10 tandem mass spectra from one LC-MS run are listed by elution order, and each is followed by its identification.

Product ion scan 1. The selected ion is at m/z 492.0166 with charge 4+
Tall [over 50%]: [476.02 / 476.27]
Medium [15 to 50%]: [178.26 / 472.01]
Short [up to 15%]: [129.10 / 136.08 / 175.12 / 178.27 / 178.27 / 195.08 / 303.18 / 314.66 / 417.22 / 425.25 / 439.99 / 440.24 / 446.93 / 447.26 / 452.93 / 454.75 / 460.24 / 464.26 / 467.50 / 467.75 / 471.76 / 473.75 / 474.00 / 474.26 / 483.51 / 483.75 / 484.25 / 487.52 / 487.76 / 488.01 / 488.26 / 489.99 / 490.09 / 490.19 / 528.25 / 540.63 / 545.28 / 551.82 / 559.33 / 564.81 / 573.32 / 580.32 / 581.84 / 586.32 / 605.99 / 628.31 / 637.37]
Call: KREGYERLLKM(ox)QNQR
Assignment confidence: 0.90
Could also be: none close
Mods: oxidation on M11
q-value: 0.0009
Annotation: imm. Y at 136.08, y1 at 175.12, y2 at 303.18, y3 at 417.22, b10^3 at 425.25, b7^2 at 460.24, b11^3 at 474.26, precursor-CH4SO^4 at 476.02, precursor-CH4SO^4 isotope at 476.27, precursor-H2O^4 at 487.52, precursor-NH3^4 at 487.76, precursor-NH3^4 isotope at 488.01, precursor-NH3^4 2nd isotope at 488.26, y4-NH3 at 528.25, y4 at 545.28, b9-NH3^2 at 564.81, b9^2 at 573.32, y5-CH4SO at 628.31, b10^2 at 637.37

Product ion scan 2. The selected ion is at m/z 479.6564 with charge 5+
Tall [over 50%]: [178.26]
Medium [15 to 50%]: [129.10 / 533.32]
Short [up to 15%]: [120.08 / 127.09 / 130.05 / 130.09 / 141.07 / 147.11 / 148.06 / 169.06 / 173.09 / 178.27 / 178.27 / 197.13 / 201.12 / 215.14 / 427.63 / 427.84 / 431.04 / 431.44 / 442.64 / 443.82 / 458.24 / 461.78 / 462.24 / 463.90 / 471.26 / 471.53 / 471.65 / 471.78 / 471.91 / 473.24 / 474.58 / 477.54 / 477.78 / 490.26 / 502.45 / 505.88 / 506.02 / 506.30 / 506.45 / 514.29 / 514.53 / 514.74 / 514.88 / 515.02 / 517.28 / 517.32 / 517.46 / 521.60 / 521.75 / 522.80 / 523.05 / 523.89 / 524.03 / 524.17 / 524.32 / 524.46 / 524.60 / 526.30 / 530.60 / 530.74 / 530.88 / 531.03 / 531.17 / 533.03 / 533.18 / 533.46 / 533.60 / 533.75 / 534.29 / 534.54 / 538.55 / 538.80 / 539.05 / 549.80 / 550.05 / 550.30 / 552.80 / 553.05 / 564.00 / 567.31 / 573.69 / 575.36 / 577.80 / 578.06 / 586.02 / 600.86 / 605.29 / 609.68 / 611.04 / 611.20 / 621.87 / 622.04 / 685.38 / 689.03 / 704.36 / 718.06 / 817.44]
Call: EGGPNNHLLKNM(ox)KKIVDQNTK
Assignment confidence: 0.90
Could also be: none close
Mods: oxidation on M12
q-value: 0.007
Annotation: y1-H2O at 129.10, y1-NH3 at 130.09, y1 at 147.11, b2-H2O at 169.06, y3-NH3^2 at 173.09, y18^5 at 431.04, y4-NH3 at 473.24, y4 at 490.26, y5 at 605.29, y17^3 at 685.38, y6 at 704.36, y7 at 817.44

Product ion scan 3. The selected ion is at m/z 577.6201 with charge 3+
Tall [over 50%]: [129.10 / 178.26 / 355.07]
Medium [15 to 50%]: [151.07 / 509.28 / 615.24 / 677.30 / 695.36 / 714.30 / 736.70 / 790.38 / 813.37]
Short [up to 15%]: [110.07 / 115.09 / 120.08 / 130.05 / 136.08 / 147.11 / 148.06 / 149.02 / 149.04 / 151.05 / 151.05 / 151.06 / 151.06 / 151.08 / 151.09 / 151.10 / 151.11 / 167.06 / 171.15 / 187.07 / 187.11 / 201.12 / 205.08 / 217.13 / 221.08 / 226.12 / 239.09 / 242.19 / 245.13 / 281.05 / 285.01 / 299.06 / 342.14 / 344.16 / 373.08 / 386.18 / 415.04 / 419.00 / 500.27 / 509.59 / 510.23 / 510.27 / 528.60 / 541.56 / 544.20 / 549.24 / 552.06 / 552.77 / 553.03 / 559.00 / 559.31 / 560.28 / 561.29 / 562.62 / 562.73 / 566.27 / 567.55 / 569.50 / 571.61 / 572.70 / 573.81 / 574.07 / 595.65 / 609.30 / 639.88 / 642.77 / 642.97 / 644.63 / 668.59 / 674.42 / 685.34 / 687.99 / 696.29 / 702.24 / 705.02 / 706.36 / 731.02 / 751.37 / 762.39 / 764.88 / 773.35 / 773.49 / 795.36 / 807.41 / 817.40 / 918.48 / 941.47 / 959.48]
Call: RDNYQIKVVASDHGE
Assignment confidence: 0.99
Could also be: none close
Mods: none
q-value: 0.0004
Annotation: imm. H at 110.07, y1-H2O at 130.05, imm. Y at 136.08, y1 at 148.06, y2-H2O at 187.07, y2 at 205.08, y3 at 342.14, b3 at 386.18, b8-H2O^2 at 500.27, b8^2 at 509.28, y5 at 544.20, b4 at 549.24, precursor-H2O^3 at 571.61, y6 at 615.24, b5 at 677.30, b12^2 at 695.36, y7-H2O at 696.29, y7 at 714.30, a6 at 762.39, b6-NH3 at 773.35, b6 at 790.38, y8-H2O at 795.36, y8 at 813.37, b7 at 918.48, y9 at 941.47

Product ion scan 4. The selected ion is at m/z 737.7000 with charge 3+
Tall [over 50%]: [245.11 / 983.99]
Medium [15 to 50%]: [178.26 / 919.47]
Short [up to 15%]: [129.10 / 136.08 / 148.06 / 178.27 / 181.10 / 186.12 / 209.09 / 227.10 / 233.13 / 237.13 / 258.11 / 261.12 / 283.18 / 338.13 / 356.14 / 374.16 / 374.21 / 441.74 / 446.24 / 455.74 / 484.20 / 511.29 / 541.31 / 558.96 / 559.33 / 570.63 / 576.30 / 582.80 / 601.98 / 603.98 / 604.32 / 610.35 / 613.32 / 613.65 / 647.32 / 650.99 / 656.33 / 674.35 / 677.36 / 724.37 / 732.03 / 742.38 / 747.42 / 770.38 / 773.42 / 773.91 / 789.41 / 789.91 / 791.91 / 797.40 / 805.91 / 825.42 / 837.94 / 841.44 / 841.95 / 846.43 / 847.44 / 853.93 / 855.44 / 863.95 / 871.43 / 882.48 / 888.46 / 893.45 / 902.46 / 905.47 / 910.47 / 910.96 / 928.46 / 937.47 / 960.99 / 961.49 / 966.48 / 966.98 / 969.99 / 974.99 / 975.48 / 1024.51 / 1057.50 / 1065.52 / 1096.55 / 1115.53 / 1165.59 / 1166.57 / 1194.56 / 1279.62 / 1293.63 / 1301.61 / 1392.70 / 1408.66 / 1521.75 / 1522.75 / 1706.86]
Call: YPGKIDVHWTRAGEVQEPE
Assignment confidence: 0.99
Could also be: none close
Mods: none
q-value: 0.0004
Annotation: imm. Y at 136.08, y1 at 148.06, int GK at 186.12, y2-H2O at 227.10, a2 at 233.13, int VH at 237.13, y2 at 245.11, int QE at 258.11, b2 at 261.12, int PGK at 283.18, y3-H2O at 356.14, y3 at 374.16, b4 at 446.24, b8^2 at 455.74, y4-H2O at 484.20, int PGKID at 511.29, b5-H2O at 541.31, int PGKIDV at 610.35, y17^3 at 650.99, b6 at 674.35, b11^2 at 677.36, precursor-NH3^3 at 732.03, b7 at 773.42, b14^2 at 805.91, b15-H2O^2 at 846.43, b15^2 at 855.44, a8 at 882.48, b8-NH3 at 893.45, b8 at 910.47, b16-NH3^2 at 910.96, b16^2 at 919.47, y17-H2O^2 at 966.98, b17-H2O^2 at 974.99, b17-NH3^2 at 975.48, b17^2 at 983.99, y18^2 at 1024.51, b9 at 1096.55, y10 at 1115.53, y11 at 1301.61

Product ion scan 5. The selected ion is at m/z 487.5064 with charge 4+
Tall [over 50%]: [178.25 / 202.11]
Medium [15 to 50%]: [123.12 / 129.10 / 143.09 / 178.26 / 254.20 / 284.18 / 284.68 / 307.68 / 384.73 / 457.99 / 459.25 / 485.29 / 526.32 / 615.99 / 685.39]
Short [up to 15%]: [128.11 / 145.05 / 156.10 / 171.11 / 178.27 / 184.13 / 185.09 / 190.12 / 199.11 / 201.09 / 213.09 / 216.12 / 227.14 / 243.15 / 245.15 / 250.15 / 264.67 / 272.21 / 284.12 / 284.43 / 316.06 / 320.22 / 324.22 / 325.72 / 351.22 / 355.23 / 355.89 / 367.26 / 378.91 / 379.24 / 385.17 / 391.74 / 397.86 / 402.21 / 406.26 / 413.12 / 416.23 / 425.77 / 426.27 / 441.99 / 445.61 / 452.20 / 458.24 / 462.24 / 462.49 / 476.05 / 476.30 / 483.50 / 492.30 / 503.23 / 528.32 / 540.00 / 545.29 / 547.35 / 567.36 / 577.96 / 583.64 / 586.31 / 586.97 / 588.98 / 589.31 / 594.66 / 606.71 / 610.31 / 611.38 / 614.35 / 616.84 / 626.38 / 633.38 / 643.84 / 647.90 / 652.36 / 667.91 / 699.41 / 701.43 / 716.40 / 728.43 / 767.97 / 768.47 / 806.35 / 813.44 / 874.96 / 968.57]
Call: TPDAMKAAM(ox)ALEKKLNQA
Assignment confidence: 0.90
Could also be: none close
Mods: oxidation on M9
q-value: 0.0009
Annotation: a2 at 171.11, b2 at 199.11, y2-NH3 at 201.09, y6^2 at 351.22, b4 at 385.17, y17^4 at 462.24, y17^4 isotope at 462.49, y15^3 at 545.29, y16^3 at 583.64, y17^3 at 615.99, y11^2 at 616.84, y12-NH3^2 at 643.84, y12^2 at 652.36, y6 at 701.43, y13^2 at 716.40, y7-NH3 at 813.44, y16^2 at 874.96

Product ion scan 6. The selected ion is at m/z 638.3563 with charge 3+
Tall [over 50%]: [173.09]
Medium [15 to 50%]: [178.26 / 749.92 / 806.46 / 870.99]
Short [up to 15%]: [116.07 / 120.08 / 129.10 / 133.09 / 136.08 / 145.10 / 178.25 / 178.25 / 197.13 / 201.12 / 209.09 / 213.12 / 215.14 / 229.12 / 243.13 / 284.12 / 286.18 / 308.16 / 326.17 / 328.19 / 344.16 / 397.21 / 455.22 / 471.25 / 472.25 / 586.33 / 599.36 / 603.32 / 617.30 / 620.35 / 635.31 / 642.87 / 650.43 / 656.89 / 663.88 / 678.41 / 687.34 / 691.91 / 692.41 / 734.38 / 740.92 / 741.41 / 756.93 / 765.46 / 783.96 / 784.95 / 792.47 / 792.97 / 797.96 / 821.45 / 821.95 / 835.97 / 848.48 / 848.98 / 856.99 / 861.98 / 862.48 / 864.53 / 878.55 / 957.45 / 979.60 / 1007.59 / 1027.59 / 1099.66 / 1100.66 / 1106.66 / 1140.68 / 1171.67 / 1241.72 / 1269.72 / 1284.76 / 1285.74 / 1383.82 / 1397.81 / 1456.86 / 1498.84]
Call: ATGNKYVPRAILVDLEPG
Assignment confidence: 0.99
Could also be: none close
Mods: none
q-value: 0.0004
Annotation: imm. Y at 136.08, a2 at 145.10, b2 at 173.09, int VP at 197.13, int DL-CO at 201.12, int LE-CO at 215.14, int DL at 229.12, int LE at 243.13, y3-H2O at 284.12, int LVD at 328.19, b4 at 344.16, y4-H2O at 397.21, b5-NH3 at 455.22, b5 at 472.25, b11^2 at 586.33, b6-H2O at 617.30, b6 at 635.31, b12^2 at 642.87, int PRAILV at 650.43, b13^2 at 692.41, b7 at 734.38, b14-H2O^2 at 740.92, b14-NH3^2 at 741.41, b14^2 at 749.92, b15-NH3^2 at 797.96, b15^2 at 806.46, b16-H2O^2 at 861.98, b16-NH3^2 at 862.48, b16^2 at 870.99, b13 at 1383.82, b14 at 1498.84

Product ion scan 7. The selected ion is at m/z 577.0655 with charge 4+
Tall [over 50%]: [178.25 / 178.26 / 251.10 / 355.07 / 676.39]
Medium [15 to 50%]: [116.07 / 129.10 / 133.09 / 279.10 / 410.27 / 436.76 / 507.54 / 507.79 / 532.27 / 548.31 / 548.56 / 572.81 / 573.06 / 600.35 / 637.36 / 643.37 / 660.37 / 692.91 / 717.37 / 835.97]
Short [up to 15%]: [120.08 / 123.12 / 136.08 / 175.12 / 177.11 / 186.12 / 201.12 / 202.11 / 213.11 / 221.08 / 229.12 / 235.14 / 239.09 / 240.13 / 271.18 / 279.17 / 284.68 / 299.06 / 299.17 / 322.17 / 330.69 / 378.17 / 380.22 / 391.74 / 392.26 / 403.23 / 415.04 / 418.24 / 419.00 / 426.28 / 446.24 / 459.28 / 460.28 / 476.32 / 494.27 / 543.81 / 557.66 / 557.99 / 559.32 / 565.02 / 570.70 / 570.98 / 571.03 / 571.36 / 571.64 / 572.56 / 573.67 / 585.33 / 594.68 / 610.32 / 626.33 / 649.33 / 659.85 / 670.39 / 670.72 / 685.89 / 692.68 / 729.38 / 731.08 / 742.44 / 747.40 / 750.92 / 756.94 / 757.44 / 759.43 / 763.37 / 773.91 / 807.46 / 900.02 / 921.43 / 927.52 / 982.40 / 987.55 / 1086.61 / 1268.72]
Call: DYVEKGTQGKIVDLVKELDR
Assignment confidence: 0.99
Could also be: none close
Mods: none
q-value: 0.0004
Annotation: imm. Y at 136.08, y1 at 175.12, int KG at 186.12, int VE-CO at 201.12, int VE at 229.12, a2 at 251.10, b2 at 279.10, y5-NH3^2 at 322.17, y5^2 at 330.69, b3 at 378.17, y6^2 at 380.22, y3 at 403.23, y7^2 at 436.76, y8^2 at 494.27, y18^4 at 507.54, y18^4 isotope at 507.79, y4 at 532.27, y9^2 at 543.81, y19^4 at 548.31, y19^4 isotope at 548.56, y15^3 at 557.66, y15^3 isotope at 557.99, precursor-H2O^4 at 572.56, precursor-NH3^4 at 572.81, precursor-NH3^4 isotope at 573.06, y10^2 at 600.35, b11^2 at 610.32, y17^3 at 643.37, b12^2 at 659.85, y5 at 660.37, y18^3 at 676.39, y12^2 at 692.91, b13^2 at 717.37, y13^2 at 756.94, y13^2 isotope at 757.44, y6 at 759.43, b14^2 at 773.91, y14^2 at 807.46, y15^2 at 835.97, y16^2 at 900.02, b8 at 921.43, y8 at 987.55, y9 at 1086.61

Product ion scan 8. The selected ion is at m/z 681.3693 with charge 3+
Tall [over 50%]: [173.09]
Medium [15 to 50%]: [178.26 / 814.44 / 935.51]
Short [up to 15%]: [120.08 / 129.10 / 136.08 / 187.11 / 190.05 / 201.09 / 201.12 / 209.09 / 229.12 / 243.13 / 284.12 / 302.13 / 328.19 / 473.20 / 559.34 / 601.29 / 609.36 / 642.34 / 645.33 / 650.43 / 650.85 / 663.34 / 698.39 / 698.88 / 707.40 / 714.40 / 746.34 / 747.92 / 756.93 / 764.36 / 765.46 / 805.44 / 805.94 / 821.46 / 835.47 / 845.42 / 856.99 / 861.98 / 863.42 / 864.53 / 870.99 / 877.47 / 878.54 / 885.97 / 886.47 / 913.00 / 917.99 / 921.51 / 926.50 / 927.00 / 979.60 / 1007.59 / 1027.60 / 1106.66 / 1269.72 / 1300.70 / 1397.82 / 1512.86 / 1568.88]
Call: EATGNKYVPRAILVDLEPG
Assignment confidence: 0.99
Could also be: none close
Mods: none
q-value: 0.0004
Annotation: imm. Y at 136.08, y2 at 173.09, b2 at 201.09, int DL-CO at 201.12, int DL at 229.12, int LE at 243.13, b3-H2O at 284.12, b3 at 302.13, int LVD at 328.19, b5 at 473.20, b6 at 601.29, b12-NH3^2 at 642.34, int PRAILV at 650.43, b12^2 at 650.85, b13-H2O^2 at 698.39, b13-NH3^2 at 698.88, b13^2 at 707.40, b7-H2O at 746.34, b14-H2O^2 at 747.92, b14^2 at 756.93, b7 at 764.36, b15-H2O^2 at 805.44, b15-NH3^2 at 805.94, b15^2 at 814.44, b8-H2O at 845.42, b16-H2O^2 at 861.98, b8 at 863.42, b16^2 at 870.99, y17-NH3^2 at 913.00, y17^2 at 921.51, b17-NH3^2 at 927.00, b17^2 at 935.51, b12 at 1300.70, b14 at 1512.86

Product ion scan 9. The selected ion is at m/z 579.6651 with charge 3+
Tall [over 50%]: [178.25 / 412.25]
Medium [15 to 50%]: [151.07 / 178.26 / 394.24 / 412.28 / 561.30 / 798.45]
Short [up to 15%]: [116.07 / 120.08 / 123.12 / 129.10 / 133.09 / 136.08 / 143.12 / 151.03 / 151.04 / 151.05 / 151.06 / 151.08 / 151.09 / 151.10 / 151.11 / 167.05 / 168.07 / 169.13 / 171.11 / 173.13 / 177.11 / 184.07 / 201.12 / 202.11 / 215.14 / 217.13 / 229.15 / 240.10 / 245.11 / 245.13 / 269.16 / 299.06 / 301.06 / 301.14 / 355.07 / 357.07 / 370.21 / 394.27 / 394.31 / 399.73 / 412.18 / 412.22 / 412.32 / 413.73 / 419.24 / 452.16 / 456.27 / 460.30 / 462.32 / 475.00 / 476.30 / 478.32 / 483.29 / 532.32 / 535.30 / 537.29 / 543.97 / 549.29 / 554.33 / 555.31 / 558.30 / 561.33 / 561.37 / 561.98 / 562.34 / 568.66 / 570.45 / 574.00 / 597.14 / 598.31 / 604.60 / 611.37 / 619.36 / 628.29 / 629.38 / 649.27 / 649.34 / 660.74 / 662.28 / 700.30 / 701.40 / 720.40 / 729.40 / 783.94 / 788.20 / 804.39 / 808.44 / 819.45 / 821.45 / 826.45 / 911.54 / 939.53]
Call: VAGNRLQSLPFALTHL
Assignment confidence: 0.99
Could also be: none close
Mods: none
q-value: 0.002
Annotation: imm. F at 120.08, a2 at 143.12, b2 at 171.11, y2 at 269.16, y3 at 370.21, y7^2 at 399.73, b8^2 at 413.73, y8^2 at 456.27, y4 at 483.29, y5 at 554.33, y6 at 701.40, y14^2 at 783.94, y7 at 798.45, b8-H2O at 808.44, y15^2 at 819.45, b8 at 826.45, y8 at 911.54, b9 at 939.53

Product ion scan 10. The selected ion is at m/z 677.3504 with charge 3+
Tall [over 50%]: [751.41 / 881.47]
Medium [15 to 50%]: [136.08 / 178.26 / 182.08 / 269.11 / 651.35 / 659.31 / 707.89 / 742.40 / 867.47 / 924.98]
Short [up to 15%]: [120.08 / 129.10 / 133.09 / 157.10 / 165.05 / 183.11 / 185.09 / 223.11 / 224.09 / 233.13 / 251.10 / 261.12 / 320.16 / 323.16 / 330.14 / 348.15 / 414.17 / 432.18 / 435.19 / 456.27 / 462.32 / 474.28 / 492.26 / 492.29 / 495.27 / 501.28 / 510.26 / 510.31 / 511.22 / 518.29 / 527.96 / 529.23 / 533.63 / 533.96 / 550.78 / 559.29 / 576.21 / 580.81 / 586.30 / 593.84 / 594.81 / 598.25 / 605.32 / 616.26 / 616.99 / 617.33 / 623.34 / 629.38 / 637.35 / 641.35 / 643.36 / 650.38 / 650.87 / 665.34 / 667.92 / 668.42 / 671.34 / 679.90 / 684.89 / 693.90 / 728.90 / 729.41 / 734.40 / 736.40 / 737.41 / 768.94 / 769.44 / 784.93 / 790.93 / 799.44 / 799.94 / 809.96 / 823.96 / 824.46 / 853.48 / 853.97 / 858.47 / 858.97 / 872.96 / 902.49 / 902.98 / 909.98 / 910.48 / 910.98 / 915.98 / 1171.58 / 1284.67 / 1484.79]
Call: DSGPRRYTIAALLSPYSY
Assignment confidence: 0.90
Could also be: none close
Mods: none
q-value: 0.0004
Annotation: imm. Y at 136.08, int SP-CO at 157.10, y1 at 182.08, int SP at 185.09, int PY-CO at 233.13, y2-H2O at 251.10, int PY at 261.12, y2 at 269.11, int SPY-H2O at 330.14, int SPY at 348.15, y3-H2O at 414.17, y3 at 432.18, int SPYS at 435.19, y4-H2O at 511.22, y4 at 529.23, b10-NH3^2 at 550.78, b10^2 at 559.29, b11-NH3^2 at 586.30, b11^2 at 594.81, y5-H2O at 598.25, y5 at 616.26, b12^2 at 651.35, precursor-H2O^3 at 671.34, b13^2 at 707.89, b14-H2O^2 at 742.40, b14^2 at 751.41, b15-H2O^2 at 790.93, b15^2 at 799.94, b16-NH3^2 at 872.96, b16^2 at 881.47, b17-H2O^2 at 915.98, b17^2 at 924.98, b11-NH3 at 1171.58, b12-NH3 at 1284.67, b14-NH3 at 1484.79

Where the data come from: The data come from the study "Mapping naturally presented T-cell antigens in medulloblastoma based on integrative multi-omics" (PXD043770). The sample was sourced from Homo sapiens. Take into account that no protease digestion was applied to these peptides. Note that the data were acquired on Orbitrap Fusion Lumos with HCD fragmentation.